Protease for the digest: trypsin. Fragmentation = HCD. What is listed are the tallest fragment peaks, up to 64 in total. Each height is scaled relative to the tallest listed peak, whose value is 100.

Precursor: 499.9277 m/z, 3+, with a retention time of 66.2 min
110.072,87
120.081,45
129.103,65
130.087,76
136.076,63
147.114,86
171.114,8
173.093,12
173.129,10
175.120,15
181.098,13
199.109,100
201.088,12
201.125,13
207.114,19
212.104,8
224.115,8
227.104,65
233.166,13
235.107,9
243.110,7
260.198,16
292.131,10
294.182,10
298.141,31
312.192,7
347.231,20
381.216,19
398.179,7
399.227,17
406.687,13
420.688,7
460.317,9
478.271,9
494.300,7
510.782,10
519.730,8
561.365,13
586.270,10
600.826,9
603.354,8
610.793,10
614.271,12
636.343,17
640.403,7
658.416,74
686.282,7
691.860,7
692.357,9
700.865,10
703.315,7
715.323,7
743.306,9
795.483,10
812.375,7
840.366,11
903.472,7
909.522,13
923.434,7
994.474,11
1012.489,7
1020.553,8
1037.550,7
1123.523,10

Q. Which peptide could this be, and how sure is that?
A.
- PEAYQNHPTLSIK, 99%

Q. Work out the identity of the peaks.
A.
| m/z | ion |
|---|---|
| 147.114 | y1 |
| 260.198 | y2 |
| 347.231 | y3 |
| 460.317 | y4 |
| 561.365 | y5 |
| 658.416 | y6 |
| 795.483 | y7 |
| 909.522 | y8 |
| 600.826 | y10++ |
| 636.343 | y11++ |
| 700.865 | y12++ |
| 227.104 | b2 |
| 298.141 | b3 |
| 703.315 | b6 |
| 840.366 | b7 |
| 420.688 | b7++ |
| 129.103 | y1-H2O |
| 130.087 | y1-NH3 |
| 640.403 | y6-H2O |
| 1020.553 | y9-NH3 |
| 510.782 | y9-NH3++ |
| 691.860 | y12-H2O++ |
| 692.357 | y12-NH3++ |
| 686.282 | b6-NH3 |
| 610.793 | b11-H2O++ |
| 199.109 | a2 |
| 812.375 | a7 |
| 173.093 | int(EA-CO) |
| 173.129 | int(LS-CO) |
| 201.088 | int(EA) |
| 201.125 | int(LS) |
| 207.114 | int(AY-CO) |
| 235.107 | int(AY) |
| 243.110 | int(QN) |
| 292.131 | int(YQ) |
| 294.182 | int(PTL-H2O) |
| 312.192 | int(PTL) |
| 399.227 | int(PTLS) |
| 110.072 | H immonium |
| 136.076 | Y immonium |

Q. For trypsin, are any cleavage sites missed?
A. Zero missed sites.